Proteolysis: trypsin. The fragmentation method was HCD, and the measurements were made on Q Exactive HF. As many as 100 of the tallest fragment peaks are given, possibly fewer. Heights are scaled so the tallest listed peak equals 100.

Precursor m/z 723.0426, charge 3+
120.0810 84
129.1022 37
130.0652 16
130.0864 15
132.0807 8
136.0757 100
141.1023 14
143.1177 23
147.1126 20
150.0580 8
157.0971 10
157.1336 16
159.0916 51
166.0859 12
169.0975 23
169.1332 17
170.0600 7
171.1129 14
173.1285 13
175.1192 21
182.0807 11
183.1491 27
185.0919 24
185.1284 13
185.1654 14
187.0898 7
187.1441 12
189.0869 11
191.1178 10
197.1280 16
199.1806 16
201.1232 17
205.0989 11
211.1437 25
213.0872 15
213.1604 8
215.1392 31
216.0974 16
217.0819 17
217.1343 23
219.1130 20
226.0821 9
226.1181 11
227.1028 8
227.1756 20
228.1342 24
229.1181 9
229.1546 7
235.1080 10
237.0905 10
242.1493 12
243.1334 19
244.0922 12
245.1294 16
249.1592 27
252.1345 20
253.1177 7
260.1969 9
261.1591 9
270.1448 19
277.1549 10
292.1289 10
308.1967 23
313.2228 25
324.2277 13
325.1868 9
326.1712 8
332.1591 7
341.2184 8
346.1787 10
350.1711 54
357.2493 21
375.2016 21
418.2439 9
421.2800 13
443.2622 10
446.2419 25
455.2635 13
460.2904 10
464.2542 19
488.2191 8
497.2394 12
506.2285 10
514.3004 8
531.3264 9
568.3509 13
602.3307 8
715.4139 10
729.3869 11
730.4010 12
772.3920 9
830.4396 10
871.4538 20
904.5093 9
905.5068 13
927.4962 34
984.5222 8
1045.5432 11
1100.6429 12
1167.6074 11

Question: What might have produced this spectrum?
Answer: FPPLISINENDPDLMNPIK
Confidence in the match: 0.99

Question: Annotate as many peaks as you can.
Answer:
mz,ion
147.11,y1
260.20,y2
357.25,y3
602.33,y5
715.41,y6
830.44,y7
927.50,y8
464.25,y8^2
245.13,b2
455.26,b4
568.35,b5
129.10,y1-H2O
130.09,y1-NH3
217.13,a2
120.08,imm F

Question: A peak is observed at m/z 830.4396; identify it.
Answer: What appears at m/z 830.4396 is y7, namely the last 7 residues (DLMNPIK), charge 1+.

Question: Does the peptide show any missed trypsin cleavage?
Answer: Count: 0.

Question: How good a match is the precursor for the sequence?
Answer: The error is +1.3 ppm, given a calculated m/z of 723.0416.

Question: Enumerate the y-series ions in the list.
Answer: y1, y2, y3, y5, y6, y7 and y8.